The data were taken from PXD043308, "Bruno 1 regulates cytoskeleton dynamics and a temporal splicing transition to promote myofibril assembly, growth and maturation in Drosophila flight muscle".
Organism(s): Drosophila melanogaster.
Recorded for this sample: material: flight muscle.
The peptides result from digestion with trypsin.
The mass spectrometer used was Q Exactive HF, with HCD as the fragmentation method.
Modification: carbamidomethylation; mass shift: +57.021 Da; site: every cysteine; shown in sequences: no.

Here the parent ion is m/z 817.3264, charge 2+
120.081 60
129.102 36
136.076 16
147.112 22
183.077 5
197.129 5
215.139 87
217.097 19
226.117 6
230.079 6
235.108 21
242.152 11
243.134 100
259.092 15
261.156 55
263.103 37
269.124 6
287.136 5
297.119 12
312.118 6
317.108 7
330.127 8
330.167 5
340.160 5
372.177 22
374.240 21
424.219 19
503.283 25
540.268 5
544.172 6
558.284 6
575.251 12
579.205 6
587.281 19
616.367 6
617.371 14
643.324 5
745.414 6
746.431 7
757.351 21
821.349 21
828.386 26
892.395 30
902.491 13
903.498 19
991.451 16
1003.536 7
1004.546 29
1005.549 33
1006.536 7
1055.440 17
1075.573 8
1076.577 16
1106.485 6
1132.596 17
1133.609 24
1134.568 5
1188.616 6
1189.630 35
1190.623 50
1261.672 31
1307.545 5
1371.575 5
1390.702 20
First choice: FDSNDYASM[Oxidation]YYNK [99%]
Share of listed intensity explained: 37%; Bonds covered: 8 of 12; From protein: Bent, isoform F (bt, D1YSG0); Precursor neutral mass: 1632.638 Da; Order not shown by the fragments: F1-D2, S3-D5, S8-M9
Peak annotations: y1 = 147.112, y2 = 261.156, y3 = 424.219, y4 = 587.281, y6 = 821.349, y7 = 892.395, y8 = 1055.440, b2 = 263.103, b5 = 579.205, y1-H2O = 129.102, y6-CH4SO = 757.351, y7-CH4SO = 828.386, y8-CH4SO = 991.451, y9-CH4SO = 1106.485, y11-CH4SO = 1307.545, a2 = 235.108, internal DSN = 317.108, Imm-F = 120.081, Imm-Y = 136.076
Probable co-eluting peptide: LEEAGGATSAQIELNK, 2+, precursor 815.92. Ions: b2 = 243.134, b3 = 372.177, y3 = 374.240, y4 = 503.283, y5 = 616.367, y8 = 902.491, y9 = 1003.536, y12 = 1188.616